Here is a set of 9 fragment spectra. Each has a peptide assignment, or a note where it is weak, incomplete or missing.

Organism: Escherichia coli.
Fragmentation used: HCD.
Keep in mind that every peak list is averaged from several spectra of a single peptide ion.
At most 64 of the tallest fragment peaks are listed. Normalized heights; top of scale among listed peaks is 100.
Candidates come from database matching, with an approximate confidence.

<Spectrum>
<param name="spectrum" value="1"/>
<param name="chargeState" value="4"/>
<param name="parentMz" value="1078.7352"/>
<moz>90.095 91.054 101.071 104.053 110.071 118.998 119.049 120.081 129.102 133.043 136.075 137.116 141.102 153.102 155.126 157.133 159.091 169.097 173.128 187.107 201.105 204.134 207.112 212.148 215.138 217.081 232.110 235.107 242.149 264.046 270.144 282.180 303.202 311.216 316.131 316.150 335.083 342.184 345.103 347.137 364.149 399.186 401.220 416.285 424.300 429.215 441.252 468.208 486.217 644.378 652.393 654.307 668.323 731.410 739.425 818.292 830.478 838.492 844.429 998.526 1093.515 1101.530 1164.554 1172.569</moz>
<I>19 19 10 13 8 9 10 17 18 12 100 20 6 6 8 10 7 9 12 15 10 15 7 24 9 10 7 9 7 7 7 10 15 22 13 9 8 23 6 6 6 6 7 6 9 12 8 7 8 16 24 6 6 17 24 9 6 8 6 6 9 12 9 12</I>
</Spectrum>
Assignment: VSIDTSSLQYENDDLM(+15.99)RPDFNNDDYAIACC(+57.02)VSPMIVGK, tentative, 60%
Fragment assignments: 136.075 = immonium Y; 342.184 = int. PMI; 129.102 = y1-H2O+; 731.410 = y7+; 120.081 = immonium F; 644.378 = y6+; 204.134 = y2+; 187.107 = b2+; 303.202 = y3+; 316.131 = int. SPM; 104.053 = immonium M; 429.215 = int. SPMI; 133.043 = immonium C(cam); 282.180 = b3-H2O+; 101.071 = immonium Q; 1164.554 = y11+; 169.097 = b2-H2O+; 1093.515 = y10+; 316.150 = int. SID; 441.252 = int. PMIV; 335.083 = int. ACC(+57.02); 401.220 = int. MIVG; 347.137 = int. C(+57.02)VS; 416.285 = y4+; 345.103 = int. NDD; 830.478 = y8+

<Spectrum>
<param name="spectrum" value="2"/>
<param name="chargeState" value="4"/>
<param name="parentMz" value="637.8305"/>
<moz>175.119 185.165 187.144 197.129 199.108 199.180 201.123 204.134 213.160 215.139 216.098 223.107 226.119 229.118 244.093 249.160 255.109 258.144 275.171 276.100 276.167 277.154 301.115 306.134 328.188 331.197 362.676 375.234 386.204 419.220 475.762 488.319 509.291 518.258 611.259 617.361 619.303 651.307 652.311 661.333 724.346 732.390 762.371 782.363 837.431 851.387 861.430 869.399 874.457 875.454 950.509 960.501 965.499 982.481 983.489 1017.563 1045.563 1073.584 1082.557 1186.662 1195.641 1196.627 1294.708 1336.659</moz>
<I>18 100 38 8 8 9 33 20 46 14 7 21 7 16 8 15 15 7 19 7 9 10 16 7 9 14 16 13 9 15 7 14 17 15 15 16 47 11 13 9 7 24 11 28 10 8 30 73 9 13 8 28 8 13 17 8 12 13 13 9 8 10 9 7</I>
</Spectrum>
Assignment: VIDGQINLRDAVNGTISYTNEAGK, confident, 99%
Chemical formula: C108H178N32O39; Protein's organism: Escherichia coli
Fragment assignments: 185.165 = a2+; 869.399 = y8+; 619.303 = y6+; 213.160 = b2+; 187.144 = int. TI-CO; 201.123 = int. IS; 782.363 = y7+; 204.134 = y2+; 275.171 = y3+; 301.115 = int. DGQ; 229.118 = int. ID; 518.258 = y5+; 215.139 = int. TI; 1082.557 = y20++; 982.481 = y9+; 875.454 = b17-NH3++; 1196.627 = b11+ iso1; 386.204 = y4-H2O+; 328.188 = b3+; 1294.708 = b12+; 851.387 = y8-H2O+; 965.499 = b18++; 197.129 = int. TI-H2O; 244.093 = int. NE; 1195.641 = b11+; 216.098 = int. TN; 258.144 = y3-NH3+

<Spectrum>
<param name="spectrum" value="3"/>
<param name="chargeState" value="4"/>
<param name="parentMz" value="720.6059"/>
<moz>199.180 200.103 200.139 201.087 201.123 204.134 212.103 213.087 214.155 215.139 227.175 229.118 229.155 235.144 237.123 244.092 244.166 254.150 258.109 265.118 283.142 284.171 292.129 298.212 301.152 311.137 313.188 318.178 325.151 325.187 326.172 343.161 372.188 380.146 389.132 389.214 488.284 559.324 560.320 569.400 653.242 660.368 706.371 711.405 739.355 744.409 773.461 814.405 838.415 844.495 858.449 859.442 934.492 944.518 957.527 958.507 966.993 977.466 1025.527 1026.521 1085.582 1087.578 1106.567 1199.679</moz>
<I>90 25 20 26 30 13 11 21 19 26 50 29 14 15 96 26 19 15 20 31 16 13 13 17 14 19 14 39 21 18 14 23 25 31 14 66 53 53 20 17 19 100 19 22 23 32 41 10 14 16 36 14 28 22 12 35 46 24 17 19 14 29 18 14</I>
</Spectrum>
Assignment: TYDSADLNGGNLQTGLTAGGEALTAVANGK, fairly confident, 90%
Chemical formula: C120H195N35O47; Protein's organism: Escherichia coli
Fragment assignments: 660.368 = y7+; 237.123 = a2+; 389.214 = y4+; 559.324 = y6+; 488.284 = y5+; 773.461 = y8+; 318.178 = y3+; 265.118 = b2+; 380.146 = b3+; 1087.578 = y12+; 934.492 = y20-H2O++; 244.092 = int. GGE; 372.188 = y4-NH3+; 343.161 = int. DLN; 560.320 = y6+ iso1; 258.109 = int. GEA; 653.242 = b6+; 844.495 = y9+; 389.132 = int. DSAD; 301.152 = y3-NH3+; 204.134 = y2+

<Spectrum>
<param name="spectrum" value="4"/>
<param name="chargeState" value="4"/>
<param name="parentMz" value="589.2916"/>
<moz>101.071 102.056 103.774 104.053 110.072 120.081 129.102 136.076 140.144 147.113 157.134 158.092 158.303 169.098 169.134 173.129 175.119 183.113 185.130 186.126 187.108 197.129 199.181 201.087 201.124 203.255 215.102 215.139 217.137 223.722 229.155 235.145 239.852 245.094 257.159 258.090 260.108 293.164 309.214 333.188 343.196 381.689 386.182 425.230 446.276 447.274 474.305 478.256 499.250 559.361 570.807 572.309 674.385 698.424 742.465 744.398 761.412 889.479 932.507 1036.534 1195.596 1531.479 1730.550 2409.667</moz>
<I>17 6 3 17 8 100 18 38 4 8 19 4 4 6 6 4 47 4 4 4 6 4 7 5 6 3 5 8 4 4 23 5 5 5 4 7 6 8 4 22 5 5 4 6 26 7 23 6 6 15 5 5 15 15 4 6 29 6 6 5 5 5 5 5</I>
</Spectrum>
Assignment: VDGGAVAN(+0.98)NFLMQFQSDILGTR, tentative, 45% / VDGGAVANN(+0.98)FLMQFQSDILGTR, tentative, 45%
The site of the modification is ambiguous.
Protein's organism: Escherichia coli
Fragment assignments, taking the likeliest candidate: 120.081 = immonium F; 175.119 = y1+; 761.412 = y7+; 446.276 = y4+; 333.188 = y3+; 101.071 = immonium Q; 104.053 = immonium M; 559.361 = y5+; 674.385 = y6+; 447.274 = y4+ iso1; 499.250 = b6+; 260.108 = int. MQ; 889.479 = y8+; 744.398 = y7-NH3+; 187.108 = a2+; 215.102 = b2+; 1036.534 = y9+; 158.092 = y1-NH3+

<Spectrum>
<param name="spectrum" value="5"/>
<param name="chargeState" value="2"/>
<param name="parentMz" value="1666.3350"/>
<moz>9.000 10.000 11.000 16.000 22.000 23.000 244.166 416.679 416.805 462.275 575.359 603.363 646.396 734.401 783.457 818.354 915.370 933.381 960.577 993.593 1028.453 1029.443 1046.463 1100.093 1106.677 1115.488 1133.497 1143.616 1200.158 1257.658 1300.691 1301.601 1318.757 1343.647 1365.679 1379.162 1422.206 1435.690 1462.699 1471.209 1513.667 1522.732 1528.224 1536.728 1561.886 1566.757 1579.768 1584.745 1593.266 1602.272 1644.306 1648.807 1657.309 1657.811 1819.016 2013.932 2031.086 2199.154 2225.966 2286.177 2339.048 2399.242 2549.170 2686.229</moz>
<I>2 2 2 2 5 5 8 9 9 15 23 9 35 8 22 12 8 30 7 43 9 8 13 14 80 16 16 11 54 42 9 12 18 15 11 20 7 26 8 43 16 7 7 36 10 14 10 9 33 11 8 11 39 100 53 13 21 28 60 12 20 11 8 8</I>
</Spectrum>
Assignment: VTGETNTDDLSPAPDAWSRPDIPLHALAMLK, confident, 99%
Chemical formula: C146H231N39O48S; Protein's organism: Escherichia coli
Fragment assignments: 1657.811 = prec-NH3++; 1106.677 = y10+; 2225.966 = b21+; 1200.158 = y22++; 1819.016 = y16+; 993.593 = y9+; 1471.209 = b28++; 1257.658 = y23++; 1657.309 = prec-H2O++; 1536.728 = b29++; 646.396 = y6+; 1593.266 = b30++; 933.381 = b9+; 2199.154 = y20+; 1435.690 = b27++; 575.359 = y5+; 783.457 = y7+; 2031.086 = y18+; 2339.048 = b22+; 1379.162 = b26++; 1318.757 = y12+; 1133.497 = b11+; 1513.667 = b15+; 1115.488 = b11-H2O+; 462.275 = y4+; 1343.647 = b25++; 1100.093 = y20++; 2013.932 = b19+; 1046.463 = b10+; 818.354 = b8+; 1301.601 = b13+; 2286.177 = y21+; 2399.242 = y22+; 1143.616 = y21++; 1365.679 = y25++; 1561.886 = y14+; 1584.745 = b16+; 603.363 = int. PLHALA; 1028.453 = b10-H2O+; 1029.443 = b10-NH3+; 915.370 = b9-H2O+; 1462.699 = b28-NH3++; 2549.170 = b24+; 2686.229 = b25+; 1528.224 = b29-NH3++

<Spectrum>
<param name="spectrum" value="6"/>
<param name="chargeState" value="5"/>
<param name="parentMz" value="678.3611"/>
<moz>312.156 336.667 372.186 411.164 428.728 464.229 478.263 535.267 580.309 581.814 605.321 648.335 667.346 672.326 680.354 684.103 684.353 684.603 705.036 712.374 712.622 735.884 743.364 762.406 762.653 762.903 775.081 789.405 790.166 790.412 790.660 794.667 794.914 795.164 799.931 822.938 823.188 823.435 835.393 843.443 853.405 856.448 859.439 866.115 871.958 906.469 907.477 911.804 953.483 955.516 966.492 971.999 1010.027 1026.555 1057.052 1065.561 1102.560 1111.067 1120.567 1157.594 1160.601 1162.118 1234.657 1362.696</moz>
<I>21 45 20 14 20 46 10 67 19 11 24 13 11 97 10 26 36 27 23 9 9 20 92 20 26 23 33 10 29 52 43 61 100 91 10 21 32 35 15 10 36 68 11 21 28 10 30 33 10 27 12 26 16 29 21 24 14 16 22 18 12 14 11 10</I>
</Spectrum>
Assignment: VIESLIHSGEPLGLEAGSKAELMAVLAHAGMTR, confident, 99%
Chemical formula: C147H247N41O46S2; Protein's organism: Escherichia coli
Fragment assignments: 672.326 = y6+; 743.364 = y7+; 856.448 = y8+; 535.267 = y5+; 464.229 = y4+; 336.667 = y6++; 911.804 = y27+++; 775.081 = y23+++; 907.477 = y18++; 1026.555 = y10+; 871.958 = y17++; 955.516 = y9+; 971.999 = y19++; 605.321 = y18+++; 1065.561 = b10+; 705.036 = y21+++; 866.115 = y26+++; 1057.052 = y21++; 428.728 = y8++; 372.186 = y7++; 735.884 = y14++; 1157.594 = y11+; 411.164 = int. HSGE; 1162.118 = y23++; 648.335 = y19+++; 581.814 = b11++; 843.443 = y16++; 478.263 = y9++; 799.931 = y15++

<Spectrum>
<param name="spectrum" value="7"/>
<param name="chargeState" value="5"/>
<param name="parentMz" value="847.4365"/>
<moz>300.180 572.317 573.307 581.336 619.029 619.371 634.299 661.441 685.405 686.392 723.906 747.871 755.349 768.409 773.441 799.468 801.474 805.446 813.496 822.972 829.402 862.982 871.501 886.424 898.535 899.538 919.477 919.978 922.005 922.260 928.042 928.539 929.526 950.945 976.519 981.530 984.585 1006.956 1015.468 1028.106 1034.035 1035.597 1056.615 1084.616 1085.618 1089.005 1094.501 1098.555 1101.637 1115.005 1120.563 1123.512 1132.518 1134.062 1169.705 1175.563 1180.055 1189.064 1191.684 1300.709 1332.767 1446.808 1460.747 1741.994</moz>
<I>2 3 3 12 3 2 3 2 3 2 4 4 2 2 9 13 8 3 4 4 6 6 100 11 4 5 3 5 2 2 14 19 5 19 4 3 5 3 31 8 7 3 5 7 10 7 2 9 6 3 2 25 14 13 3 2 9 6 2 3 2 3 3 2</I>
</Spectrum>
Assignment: VMVTSHLGR(+0.98)PTEGEYN(+0.98)EEFSLLPVVNYLKDKLSNPVR, fairly confident, 90%
Chemical formula: C189H298N48O60S; Protein's organism: Escherichia coli
Fragment assignments: 871.501 = y15++; 928.539 = y16++ iso1; 928.042 = y16++; 581.336 = y15+++; 773.441 = y13++; 1028.106 = y18++; 1101.637 = y19++; 862.982 = y15-NH3++; 984.585 = y17++; 1056.615 = y9+; 822.972 = y14++; 813.496 = y7+; 723.906 = y12++; 1169.705 = y10+; 1446.808 = y12+; 572.317 = y5+; 685.405 = y6+; 619.029 = y16+++; 573.307 = int. PVVNY; 686.392 = int. PVVNYL; 1332.767 = y11+; 768.409 = b7+; 619.371 = y16+++ iso1; 1741.994 = y15+

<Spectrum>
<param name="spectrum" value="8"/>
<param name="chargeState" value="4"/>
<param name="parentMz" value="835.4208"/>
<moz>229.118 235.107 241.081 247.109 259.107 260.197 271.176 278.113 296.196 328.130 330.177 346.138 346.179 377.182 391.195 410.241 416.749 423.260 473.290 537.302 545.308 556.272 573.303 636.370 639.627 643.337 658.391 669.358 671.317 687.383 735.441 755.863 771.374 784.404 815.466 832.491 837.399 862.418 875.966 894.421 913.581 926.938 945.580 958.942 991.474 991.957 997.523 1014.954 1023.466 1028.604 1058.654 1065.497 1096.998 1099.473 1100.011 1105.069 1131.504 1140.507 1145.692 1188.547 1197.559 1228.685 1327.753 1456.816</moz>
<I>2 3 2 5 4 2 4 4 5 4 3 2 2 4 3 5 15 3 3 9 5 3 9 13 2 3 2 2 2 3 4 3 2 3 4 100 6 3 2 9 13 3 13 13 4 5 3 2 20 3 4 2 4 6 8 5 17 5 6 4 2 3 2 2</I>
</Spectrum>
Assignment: VM(+15.99)VTSHLGRPTEGEYN(+0.98)EEFSLLPVVNYLK, confident, 99%
Chemical formula: C150H232N36O48S; Protein's organism: Escherichia coli
Fragment assignments: 832.491 = y7+; 416.749 = y7++; 945.580 = y8+; 636.370 = y5+; 573.303 = int. PVVNY; 537.302 = y4+; 837.399 = b15++; 1145.692 = y10+; 296.196 = int. PVV; 410.241 = int. PVVN; 247.109 = b2+; 735.441 = y6+; 1188.547 = b21-H2O++; 1058.654 = y9+; 377.182 = int. VNY; 815.466 = y7-NH3+; 278.113 = int. NY; 423.260 = y3+; 755.863 = b14++; 997.523 = b9+; 391.195 = int. NYL; 784.404 = b7+; 235.107 = int. FS; 473.290 = y8++; 346.179 = b3+; 260.197 = y2+; 1014.954 = b18-H2O++; 671.317 = b6+

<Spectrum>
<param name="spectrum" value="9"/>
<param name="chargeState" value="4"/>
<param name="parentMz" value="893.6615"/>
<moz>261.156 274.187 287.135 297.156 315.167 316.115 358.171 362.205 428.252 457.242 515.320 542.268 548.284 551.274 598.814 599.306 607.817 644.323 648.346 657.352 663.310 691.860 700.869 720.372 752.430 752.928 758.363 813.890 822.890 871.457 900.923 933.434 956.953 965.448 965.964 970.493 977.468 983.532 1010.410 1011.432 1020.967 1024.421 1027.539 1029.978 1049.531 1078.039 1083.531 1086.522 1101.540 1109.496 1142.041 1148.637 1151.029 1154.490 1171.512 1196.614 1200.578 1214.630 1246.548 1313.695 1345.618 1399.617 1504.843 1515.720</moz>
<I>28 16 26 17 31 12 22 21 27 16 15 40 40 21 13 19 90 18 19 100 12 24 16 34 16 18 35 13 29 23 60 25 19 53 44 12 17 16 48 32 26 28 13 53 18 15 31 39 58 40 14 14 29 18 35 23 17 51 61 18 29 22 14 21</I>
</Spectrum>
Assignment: VTN(+0.98)LTDYGC(+57.02)FVEIEEGVEGLVHVSEMDWTNK, confident, 99%
Chemical formula: C156H235N37O55S2; Protein's organism: Escherichia coli
Fragment assignments: 1246.548 = y10+; 900.923 = y16++; 965.448 = y17++; 1029.978 = y18++; 1010.410 = y8+; 965.964 = y17++ iso1; 1109.496 = y9+; 548.284 = y4+; 1086.522 = y19++; 758.363 = y13++; 822.890 = y14++; 1151.029 = y20++; 1345.618 = y11+; 261.156 = y2+; 1020.967 = y18-H2O++; 362.205 = y3+; 1515.720 = y13+; 956.953 = y17-NH3++; 1154.490 = b10-H2O+; 1200.578 = y21++; 1142.041 = y20-H2O++; 813.890 = y14-H2O++; 316.115 = int. EEG; 663.310 = y5+